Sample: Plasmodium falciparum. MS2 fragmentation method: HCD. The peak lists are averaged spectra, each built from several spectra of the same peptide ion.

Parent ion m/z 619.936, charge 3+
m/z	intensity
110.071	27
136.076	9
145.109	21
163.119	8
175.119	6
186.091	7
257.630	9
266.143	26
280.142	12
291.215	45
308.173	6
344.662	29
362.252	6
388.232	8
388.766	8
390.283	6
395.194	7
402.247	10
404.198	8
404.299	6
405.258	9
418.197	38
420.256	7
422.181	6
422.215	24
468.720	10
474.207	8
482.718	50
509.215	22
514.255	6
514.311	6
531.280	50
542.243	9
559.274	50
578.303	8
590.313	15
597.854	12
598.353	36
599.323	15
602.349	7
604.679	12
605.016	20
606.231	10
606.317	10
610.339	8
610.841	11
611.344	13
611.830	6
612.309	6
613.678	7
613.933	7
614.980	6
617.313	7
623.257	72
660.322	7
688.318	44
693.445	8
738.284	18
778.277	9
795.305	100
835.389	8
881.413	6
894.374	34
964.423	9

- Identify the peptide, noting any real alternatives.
  (+144.10)-YNHEFEVGDNSC(+57.02)SR
Assignment confidence: 99%

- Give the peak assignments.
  {"795.305": "y7", "623.257": "y5", "482.718": "b6++", "531.280": "a3", "559.274": "b3", "688.318": "b4", "418.197": "b5++", "894.374": "y8", "344.662": "b4++", "110.071": "imm(H)", "422.215": "b2", "509.215": "y4", "145.109": "cleaved tag", "738.284": "y6", "280.142": "b3++", "606.231": "y5-NH3", "542.243": "b3-NH3", "964.423": "b6", "778.277": "y7-NH3", "136.076": "imm(Y)", "835.389": "b5", "474.207": "b6-NH3++", "660.322": "a4", "613.933": "precursor-H2O+++", "308.173": "b1", "175.119": "y1", "422.181": "y3"}

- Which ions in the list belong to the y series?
  y1, y3, y4, y5, y6, y7 and y8.

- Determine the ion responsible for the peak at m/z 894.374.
  The ion y8 accounts for m/z 894.374: the last 8 residues (VGDNSCSR), charge 1+.

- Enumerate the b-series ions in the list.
  b1, b2, b3, b4, b5 and b6.